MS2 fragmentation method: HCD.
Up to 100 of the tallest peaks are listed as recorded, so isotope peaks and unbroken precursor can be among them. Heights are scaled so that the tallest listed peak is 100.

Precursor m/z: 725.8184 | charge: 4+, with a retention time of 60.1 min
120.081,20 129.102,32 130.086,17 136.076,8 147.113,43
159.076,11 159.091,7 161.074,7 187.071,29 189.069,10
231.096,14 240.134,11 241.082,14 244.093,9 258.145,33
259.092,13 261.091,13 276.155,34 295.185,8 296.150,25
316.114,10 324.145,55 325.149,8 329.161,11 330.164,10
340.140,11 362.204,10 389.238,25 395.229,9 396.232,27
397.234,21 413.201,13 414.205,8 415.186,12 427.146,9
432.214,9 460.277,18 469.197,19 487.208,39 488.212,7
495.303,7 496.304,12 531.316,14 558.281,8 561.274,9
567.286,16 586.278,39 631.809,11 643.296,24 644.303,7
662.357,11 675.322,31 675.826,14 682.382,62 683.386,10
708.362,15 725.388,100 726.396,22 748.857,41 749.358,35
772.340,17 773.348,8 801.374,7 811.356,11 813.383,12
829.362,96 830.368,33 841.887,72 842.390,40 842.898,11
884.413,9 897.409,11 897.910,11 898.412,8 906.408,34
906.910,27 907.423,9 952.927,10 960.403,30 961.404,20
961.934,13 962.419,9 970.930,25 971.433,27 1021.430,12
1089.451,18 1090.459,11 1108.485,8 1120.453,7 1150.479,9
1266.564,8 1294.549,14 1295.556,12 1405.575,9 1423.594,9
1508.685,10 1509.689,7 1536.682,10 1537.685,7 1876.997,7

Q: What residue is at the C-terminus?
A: K (lysine).

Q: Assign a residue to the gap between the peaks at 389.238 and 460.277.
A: Observed difference: 71.039. Matching residue: alanine (A). Residue mass: 71.037.

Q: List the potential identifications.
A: HWYVGEGMEEGEFSEAREDMAALEK
Certainty: 99%

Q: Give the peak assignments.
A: 120.081 F immonium, 129.102 y1-H2O, 130.086 y1-NH3, 136.076 Y immonium, 147.113 y1, 159.076 int(GE-CO), 159.091 W immonium, 161.074 int(GM-CO), 187.071 int(GE), 189.069 int(GM), 231.096 int(EE-CO), 241.082 int(EE-H2O), 244.093 int(GEG), 258.145 y2-H2O, 259.092 int(EE), 261.091 int(ME), 276.155 y2, 296.150 a2, 316.114 int(EEG), 324.145 b2, 325.149 b2+i, 389.238 y3, 415.186 b7^2, 460.277 y4, 469.197 b3-H2O, 487.208 b3, 488.212 b3+i, 531.316 y5, 558.281 y10-H2O^2, 567.286 y10^2, 586.278 b4, 631.809 y11^2, 643.296 b5, 644.303 b5+i, 662.357 y6, 675.322 y12^2, 675.826 y12^2+i, 748.857 y13^2, 749.358 y13^2+i, 772.340 b6, 773.348 b6+i, 811.356 b7-H2O, 813.383 y14^2, 829.362 b7, 830.368 b7+i, 841.887 y15^2, 842.390 y15^2+i, 842.898 y15^2+2i, 897.409 y16-H2O^2, 897.910 y16-H2O^2+i, 898.412 y16-H2O^2+2i, 960.403 b8, 961.404 b8+i, 961.934 y17-H2O^2, 962.419 y17-NH3^2, 970.930 y17^2, 971.433 y17^2+i, 1089.451 b9, 1090.459 b9+i

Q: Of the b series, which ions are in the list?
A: b2, b3, b4, b5, b6, b7, b8 and b9.

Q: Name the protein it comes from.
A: Tubulin alpha-1A chain (TUBA1A, Q71U36), residues 406 to 430; the same sequence is also encoded elsewhere (other genes: 3).

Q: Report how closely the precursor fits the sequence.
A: From the calculated m/z, 725.8180, an error of +0.5 ppm follows.

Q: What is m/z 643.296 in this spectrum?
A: m/z 643.296: b5, the first 5 residues (HWYVG), charge 1+.